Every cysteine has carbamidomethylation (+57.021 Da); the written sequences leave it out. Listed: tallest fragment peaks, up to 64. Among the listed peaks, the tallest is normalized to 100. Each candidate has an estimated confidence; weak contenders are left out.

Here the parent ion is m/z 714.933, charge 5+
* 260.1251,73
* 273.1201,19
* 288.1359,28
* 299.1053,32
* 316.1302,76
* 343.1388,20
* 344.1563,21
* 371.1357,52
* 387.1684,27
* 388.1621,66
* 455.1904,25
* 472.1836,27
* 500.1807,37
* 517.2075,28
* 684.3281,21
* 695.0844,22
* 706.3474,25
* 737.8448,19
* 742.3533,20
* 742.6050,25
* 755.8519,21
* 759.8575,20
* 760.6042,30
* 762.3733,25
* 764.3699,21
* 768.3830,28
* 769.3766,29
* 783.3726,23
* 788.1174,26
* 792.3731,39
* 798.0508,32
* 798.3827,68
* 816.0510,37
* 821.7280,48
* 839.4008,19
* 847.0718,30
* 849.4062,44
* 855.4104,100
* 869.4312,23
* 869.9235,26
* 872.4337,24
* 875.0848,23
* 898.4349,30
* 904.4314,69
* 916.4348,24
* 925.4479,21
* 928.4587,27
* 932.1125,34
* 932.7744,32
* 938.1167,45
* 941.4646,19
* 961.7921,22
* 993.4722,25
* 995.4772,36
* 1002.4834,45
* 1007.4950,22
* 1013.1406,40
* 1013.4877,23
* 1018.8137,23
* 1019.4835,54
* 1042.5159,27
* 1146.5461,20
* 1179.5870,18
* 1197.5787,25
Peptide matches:
#1 SNWEAGNTFTCSVLHEGLHNHHTEKSLSHSPG (fairly confident, 90%)
Modified residues: only the fixed ones
Calculated monoisotopic mass: 3569.6131 Da
Share of listed intensity explained: 41%
Backbone bonds with an ion: 15 of 31
Observed mass: 3569.629 Da
Residues whose order the peaks leave open: S1-W3, A5-N7, S12-V13, H15-E16, G17-H21, E24-K25, S26-H29, S30-G32
Peak assignments: y3 260.1251 | int(GNT) 273.1201 | int(AGNT) 344.1563 | b3-17 371.1357 | int(WEA) 387.1684 | b3 388.1621 | b4-17 500.1807 | b4 517.2075 | y7 684.3281 | y19^3 706.3474 | y21^3 768.3830 | y22^3 821.7280 | y23^3 855.4104 | y16^2 869.4312 | y24^3 904.4314 | y17-17^2 925.4479 | y25^3 938.1167 | y9 941.4646 | y18-18^2 993.4722 | y18^2 1002.4834 | y28^3 1018.8137 | y10 1042.5159 | y11 1179.5870

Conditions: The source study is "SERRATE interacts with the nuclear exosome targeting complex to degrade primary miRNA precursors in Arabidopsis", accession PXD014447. Organism(s): Arabidopsis thaliana. Flowers ground in liquid nitrogen, lysed, anti-GFP or anti-FLAG magnetic microbead IP (μMACS), elution, trypsin digestion; nanoLC-MS/MS on EASY-nanoLC-1000 with Q Exactive Plus; Mascot/Proline, spectral counting. Digestion enzyme: trypsin.